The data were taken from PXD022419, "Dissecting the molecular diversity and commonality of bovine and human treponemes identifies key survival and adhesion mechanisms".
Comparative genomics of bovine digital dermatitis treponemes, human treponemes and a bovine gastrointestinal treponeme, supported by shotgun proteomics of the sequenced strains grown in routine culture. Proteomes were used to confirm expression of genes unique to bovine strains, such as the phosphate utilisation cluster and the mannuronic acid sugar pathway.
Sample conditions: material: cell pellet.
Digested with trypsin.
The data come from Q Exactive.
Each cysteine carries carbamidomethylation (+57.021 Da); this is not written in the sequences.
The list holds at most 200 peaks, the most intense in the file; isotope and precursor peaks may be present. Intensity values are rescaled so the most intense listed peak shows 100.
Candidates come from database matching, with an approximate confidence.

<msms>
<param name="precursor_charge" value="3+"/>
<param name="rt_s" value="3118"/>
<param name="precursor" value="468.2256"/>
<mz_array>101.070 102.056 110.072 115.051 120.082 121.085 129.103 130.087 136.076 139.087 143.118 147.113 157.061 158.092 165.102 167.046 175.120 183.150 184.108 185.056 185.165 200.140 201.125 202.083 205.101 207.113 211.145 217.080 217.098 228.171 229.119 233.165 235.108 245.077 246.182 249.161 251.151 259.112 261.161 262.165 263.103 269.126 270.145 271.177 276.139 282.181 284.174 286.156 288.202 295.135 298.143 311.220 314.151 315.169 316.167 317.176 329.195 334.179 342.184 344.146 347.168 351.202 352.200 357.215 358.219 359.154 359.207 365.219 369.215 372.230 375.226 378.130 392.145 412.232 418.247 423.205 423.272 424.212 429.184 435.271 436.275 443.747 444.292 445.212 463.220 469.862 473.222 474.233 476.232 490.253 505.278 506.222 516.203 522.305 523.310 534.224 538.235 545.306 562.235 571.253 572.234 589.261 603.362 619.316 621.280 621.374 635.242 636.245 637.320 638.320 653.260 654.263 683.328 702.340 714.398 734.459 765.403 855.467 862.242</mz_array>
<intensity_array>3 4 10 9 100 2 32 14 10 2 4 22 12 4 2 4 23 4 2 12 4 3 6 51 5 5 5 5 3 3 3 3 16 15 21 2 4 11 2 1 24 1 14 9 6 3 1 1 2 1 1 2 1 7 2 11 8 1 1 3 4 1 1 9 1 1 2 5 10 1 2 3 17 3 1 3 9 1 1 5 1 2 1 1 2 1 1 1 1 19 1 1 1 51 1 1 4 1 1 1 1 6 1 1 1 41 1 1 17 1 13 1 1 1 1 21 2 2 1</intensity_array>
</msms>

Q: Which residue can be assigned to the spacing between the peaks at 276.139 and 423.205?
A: The peaks are 147.066 apart, matching phenylalanine (F) with residue mass 147.068.

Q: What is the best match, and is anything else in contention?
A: M[+15.9949]KFDDLFDEVK
Match probability: 99%

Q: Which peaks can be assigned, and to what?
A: 102.056 (immonium E), 120.082 (immonium F), 121.085 (immonium F iso1), 129.103 (y1-H2O), 130.087 (y1-NH3), 147.113 (y1), 228.171 (y2-H2O), 246.182 (y2), 259.112 (b2-NH3), 276.139 (b2), 344.146 (internal DDL), 357.215 (y3-H2O), 358.219 (y3-H2O iso1), 359.207 (b3-CH4SO), 375.226 (y3), 378.130 (internal FDD), 392.145 (internal FDE), 423.205 (b3), 424.212 (b3 iso1), 473.222 (y4-NH3), 474.233 (b4-CH4SO), 490.253 (y4), 506.222 (internal KFDD), 538.235 (b4), 589.261 (b5-CH4SO), 619.316 (y5-H2O), 637.320 (y5), 638.320 (y5 iso1), 653.260 (b5), 654.263 (b5 iso1)
Further peaks fit a co-eluting peptide: SNLVSFLR [z=2] - 175.120 (y1), 202.083 (b2), 288.202 (y2), 315.169 (b3), 435.271 (y3), 522.305 (y4), 621.374 (y5), 734.459 (y6)